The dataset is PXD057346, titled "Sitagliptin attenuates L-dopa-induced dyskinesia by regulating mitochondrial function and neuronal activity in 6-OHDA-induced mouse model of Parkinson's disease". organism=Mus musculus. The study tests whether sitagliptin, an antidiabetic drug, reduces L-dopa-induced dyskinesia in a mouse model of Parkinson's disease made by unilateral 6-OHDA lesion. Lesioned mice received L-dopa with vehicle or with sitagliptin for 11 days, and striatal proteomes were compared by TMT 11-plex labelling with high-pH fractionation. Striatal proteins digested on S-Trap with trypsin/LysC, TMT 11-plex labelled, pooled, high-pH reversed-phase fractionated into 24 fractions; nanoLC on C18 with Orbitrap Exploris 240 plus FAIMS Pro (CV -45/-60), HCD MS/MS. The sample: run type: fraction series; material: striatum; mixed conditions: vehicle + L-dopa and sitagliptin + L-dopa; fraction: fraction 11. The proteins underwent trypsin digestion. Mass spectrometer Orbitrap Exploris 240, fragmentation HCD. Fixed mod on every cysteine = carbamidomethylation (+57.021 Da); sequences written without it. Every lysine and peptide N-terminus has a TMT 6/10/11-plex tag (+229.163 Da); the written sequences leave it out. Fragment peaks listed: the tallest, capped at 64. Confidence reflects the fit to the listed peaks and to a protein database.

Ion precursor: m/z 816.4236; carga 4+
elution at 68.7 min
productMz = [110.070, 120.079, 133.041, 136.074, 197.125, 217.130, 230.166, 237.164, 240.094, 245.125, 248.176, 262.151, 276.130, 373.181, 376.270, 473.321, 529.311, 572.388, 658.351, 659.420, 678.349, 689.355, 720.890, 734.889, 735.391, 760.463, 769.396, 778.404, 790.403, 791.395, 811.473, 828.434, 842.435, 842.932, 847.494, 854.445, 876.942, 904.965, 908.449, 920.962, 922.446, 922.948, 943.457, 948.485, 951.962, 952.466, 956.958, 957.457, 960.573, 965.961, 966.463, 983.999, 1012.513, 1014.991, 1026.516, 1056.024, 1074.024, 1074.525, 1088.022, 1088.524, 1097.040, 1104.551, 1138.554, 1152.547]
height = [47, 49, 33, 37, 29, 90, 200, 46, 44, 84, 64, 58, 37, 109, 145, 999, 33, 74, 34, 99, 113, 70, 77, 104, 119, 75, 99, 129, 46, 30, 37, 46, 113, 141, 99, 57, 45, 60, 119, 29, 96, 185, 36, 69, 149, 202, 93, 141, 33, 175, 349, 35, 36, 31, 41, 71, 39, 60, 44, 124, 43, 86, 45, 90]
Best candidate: TASAETPRPSQLSQCSPFQLSTSVPK
P(correct): 0.99
Close rivals: nothing close
Mods: only the fixed ones; Elemental formula: C135[13C]8H234N36[15N]2O46S; Error: -12.7 ppm; Cleavages seen: 16 of 25; Protein's organism: Mus musculus; Observed mass: 3261.665 Da
Peak labels: y1 at 376.270; y2 at 473.321; y2^2 at 237.164; y3 at 572.388; y4 at 659.420; y5 at 760.463; y6 at 847.494; y7 at 960.573; b5 at 689.355; b6 at 790.403; b11^2 at 678.349; b12^2 at 734.889; b13^2 at 778.404; b14^2 at 842.435; b15^2 at 922.446; b16^2 at 965.961; b18^2 at 1088.022; b8-NH3 at 1026.516; b13-H2O^2 at 769.396; b16-H2O^2 at 956.958; b16-NH3^2 at 957.457; internal-VP at 197.125; internal-PF-CO at 217.130; internal-PF at 245.125; internal-FQ at 276.130; internal-PFQ at 373.181; imm. F at 120.079; imm. C(cam) at 133.041; intact tag at 230.166; b12^2 13C at 735.391; b14^2 13C at 842.932; b15^2 13C at 922.948; b16^2 13C at 966.463